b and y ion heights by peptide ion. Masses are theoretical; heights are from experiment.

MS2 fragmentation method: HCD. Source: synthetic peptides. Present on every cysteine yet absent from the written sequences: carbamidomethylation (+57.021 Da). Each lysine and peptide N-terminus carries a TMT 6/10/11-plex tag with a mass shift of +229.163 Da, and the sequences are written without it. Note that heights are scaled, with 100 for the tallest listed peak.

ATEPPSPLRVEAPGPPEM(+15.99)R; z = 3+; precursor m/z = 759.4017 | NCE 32
peak_mz 175.12, abundance 20, id y1
peak_mz 301.21, abundance 18, id b1
peak_mz 322.15, abundance 23, id y2
peak_mz 323.15, abundance 3, id y5(2+)
peak_mz 400.19, abundance 5, id y7(2+)
peak_mz 402.26, abundance 10, id b2
peak_mz 531.30, abundance 100, id b3
peak_mz 589.84, abundance 16, id b9(2+)
peak_mz 639.37, abundance 3, id b10(2+)
peak_mz 645.30, abundance 3, id y5
peak_mz 703.90, abundance 39, id b11(2+)
peak_mz 725.40, abundance 5, id b5
peak_mz 732.89, abundance 2, id y13(2+)
peak_mz 739.41, abundance 30, id b12(2+)
peak_mz 787.94, abundance 3, id b13(2+)
peak_mz 799.38, abundance 11, id y7
peak_mz 812.44, abundance 23, id b6
peak_mz 816.45, abundance 44, id b14(2+)
peak_mz 824.93, abundance 2, id y15(2+)
peak_mz 870.41, abundance 8, id y8
peak_mz 873.45, abundance 49, id y16(2+)
peak_mz 913.50, abundance 2, id b16(2+)
peak_mz 937.98, abundance 2, id y17(2+)
peak_mz 978.03, abundance 49, id b17(2+)
peak_mz 988.50, abundance 5, id y18(2+)
peak_mz 1022.57, abundance 2, id b8
peak_mz 1051.54, abundance 7, id b18(2+)
peak_mz 1098.52, abundance 3, id y10
peak_mz 1477.82, abundance 2, id b12

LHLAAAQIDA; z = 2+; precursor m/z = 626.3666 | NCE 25
peak_mz 205.08, abundance 4, id y2
peak_mz 318.17, abundance 5, id y3
peak_mz 343.25, abundance 2, id b1
peak_mz 368.24, abundance 14, id b5(2+)
peak_mz 403.76, abundance 20, id b6(2+)
peak_mz 446.22, abundance 2, id y4
peak_mz 467.79, abundance 100, id b7(2+)
peak_mz 480.31, abundance 5, id b2
peak_mz 524.33, abundance 38, id b8(2+)
peak_mz 581.84, abundance 40, id b9(2+)
peak_mz 593.40, abundance 5, id b3
peak_mz 664.43, abundance 8, id b4
peak_mz 735.47, abundance 9, id b5
peak_mz 806.51, abundance 13, id b6
peak_mz 934.57, abundance 16, id b7

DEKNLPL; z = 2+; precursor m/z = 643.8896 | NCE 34
peak_mz 229.15, abundance 44, id y2
peak_mz 342.24, abundance 2, id y3
peak_mz 345.20, abundance 17, id b1
peak_mz 473.27, abundance 97, id b4(2+)
peak_mz 474.24, abundance 8, id b2
peak_mz 529.82, abundance 100, id b5(2+)
peak_mz 578.34, abundance 9, id b6(2+)
peak_mz 813.54, abundance 2, id y5
peak_mz 831.50, abundance 1, id b3
peak_mz 942.58, abundance 3, id y6
peak_mz 945.54, abundance 8, id b4
peak_mz 1058.62, abundance 6, id b5

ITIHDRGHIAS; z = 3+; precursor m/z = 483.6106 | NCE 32
peak_mz 106.05, abundance 2, id y1
peak_mz 177.09, abundance 3, id y2
peak_mz 343.25, abundance 2, id b1
peak_mz 444.30, abundance 3, id b2
peak_mz 511.80, abundance 3, id b7(2+)
peak_mz 557.39, abundance 3, id b3
peak_mz 580.33, abundance 100, id b8(2+)
peak_mz 636.87, abundance 7, id b9(2+)
peak_mz 672.39, abundance 1, id b10(2+)
peak_mz 755.38, abundance 2, id y7
peak_mz 809.47, abundance 2, id b5
peak_mz 892.44, abundance 1, id y8